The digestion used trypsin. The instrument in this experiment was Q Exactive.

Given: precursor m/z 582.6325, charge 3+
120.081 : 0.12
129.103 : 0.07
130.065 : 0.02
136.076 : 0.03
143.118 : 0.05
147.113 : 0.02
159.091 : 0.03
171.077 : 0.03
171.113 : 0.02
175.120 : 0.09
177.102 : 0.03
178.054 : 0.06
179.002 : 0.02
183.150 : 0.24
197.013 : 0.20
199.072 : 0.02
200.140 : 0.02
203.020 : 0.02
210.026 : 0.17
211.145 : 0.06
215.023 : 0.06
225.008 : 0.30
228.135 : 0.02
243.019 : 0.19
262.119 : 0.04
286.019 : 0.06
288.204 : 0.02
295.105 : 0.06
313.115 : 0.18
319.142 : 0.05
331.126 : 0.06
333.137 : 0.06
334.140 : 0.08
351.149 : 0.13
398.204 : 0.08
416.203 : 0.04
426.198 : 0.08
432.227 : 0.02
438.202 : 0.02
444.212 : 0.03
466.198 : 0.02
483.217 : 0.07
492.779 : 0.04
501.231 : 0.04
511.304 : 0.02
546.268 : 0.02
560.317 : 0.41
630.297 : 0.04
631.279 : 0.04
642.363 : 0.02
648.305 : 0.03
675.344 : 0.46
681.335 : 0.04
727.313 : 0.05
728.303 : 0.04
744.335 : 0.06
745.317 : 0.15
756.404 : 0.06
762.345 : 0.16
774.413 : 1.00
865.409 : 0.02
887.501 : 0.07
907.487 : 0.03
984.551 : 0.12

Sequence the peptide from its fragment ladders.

At charge 3+, a precursor m/z of 582.6325 gives a neutral mass of 1744.876 Da.

y ladder from the C-terminus, baseline water + proton = 19.018:
y1 175.120: +156.102 = R
y2 288.204: +113.084 = L/I
y? 560.317: +272.113 = an unread stretch
y? 675.344: +115.027 = D
y? 774.413: +99.069 = V
y? 887.501: +113.088 = L/I
y? 984.551: +97.050 = P
Going from the last y ion to the whole peptide (MH+): 761.33 = an unread stretch

Series: b; read from: N-terminus; start: a proton (1.007):
b? 331.126: +330.119 = an unread stretch
b? 444.212: +113.086 = L/I
b? 501.231: +57.019 = G
b? 648.305: +147.074 = F
b? 762.345: +114.040 = N

The steps fix [330.119]LGFNPLVD[272.113]LR, where a mass stands for residues that they leave open. L stands for leucine or isoleucine, which have the same mass.

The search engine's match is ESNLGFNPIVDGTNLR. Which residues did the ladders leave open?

330.119 = ESN (calculated 330.118)
272.113 = GTN (calculated 272.112)
Whole peptide: calculated 1744.874 Da, measured 1744.876.

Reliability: 99%
Peaks accounted for:
774.413: y7
675.344: y6
560.317: y5
183.150: int. PI-CO
313.115: b3-H2O
762.345: b7
745.317: b7-NH3
120.081: imm. F
984.551: y9
175.120: y1
426.198: b4-H2O
887.501: y8
483.217: b5-H2O
331.126: b3
756.404: y7-H2O
744.335: b7-H2O
211.145: int. PI
319.142: int. GFN
143.118: int. LG-CO
501.231: b5
492.779: y9²⁺
631.279: b6-NH3
262.119: int. FN
630.297: b6-H2O
444.212: b4
648.305: b6
200.140: int. NL-CO
199.072: b2-H2O
171.113: int. LG
288.204: y2
432.227: int. NLGF
228.135: int. NL